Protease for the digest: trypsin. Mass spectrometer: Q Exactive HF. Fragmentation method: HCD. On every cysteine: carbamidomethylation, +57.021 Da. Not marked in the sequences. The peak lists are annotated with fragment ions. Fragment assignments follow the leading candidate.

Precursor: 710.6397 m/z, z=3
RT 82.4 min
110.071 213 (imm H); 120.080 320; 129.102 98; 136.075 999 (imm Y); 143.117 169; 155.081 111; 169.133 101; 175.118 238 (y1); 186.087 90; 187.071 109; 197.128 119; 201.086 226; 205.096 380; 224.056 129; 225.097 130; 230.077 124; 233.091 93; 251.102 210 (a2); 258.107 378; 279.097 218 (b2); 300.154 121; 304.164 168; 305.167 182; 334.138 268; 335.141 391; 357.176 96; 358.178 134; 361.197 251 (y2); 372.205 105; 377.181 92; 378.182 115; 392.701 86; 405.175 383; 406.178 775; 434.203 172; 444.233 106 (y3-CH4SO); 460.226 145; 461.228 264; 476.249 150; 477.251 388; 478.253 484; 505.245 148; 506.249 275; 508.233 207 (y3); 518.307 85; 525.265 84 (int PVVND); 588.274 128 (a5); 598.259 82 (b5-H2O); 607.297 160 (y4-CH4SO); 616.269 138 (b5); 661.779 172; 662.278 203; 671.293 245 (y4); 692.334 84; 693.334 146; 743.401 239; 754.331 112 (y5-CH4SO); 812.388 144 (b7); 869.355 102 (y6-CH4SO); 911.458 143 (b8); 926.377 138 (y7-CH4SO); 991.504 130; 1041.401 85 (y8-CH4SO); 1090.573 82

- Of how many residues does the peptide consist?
  Residue count: 17.

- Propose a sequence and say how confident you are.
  {"YDISHPVVNDGDM[+15.9949]YM[+15.9949]WR": "99%"}

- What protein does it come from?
  Protein SUPPRESSOR OF QUENCHING 1, chloroplastic (SOQ1, Q8VZ10, Arabidopsis thaliana), residues 479 to 495; it is shared, with other genes numbering 4.

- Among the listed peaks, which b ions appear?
  b2, b5, b7 and b8.

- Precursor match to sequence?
  m/z calculated: 710.6400. Resulting error: -0.5 ppm.

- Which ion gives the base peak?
  Peak at m/z 136.075, assigned imm Y: the immonium ion of tyrosine.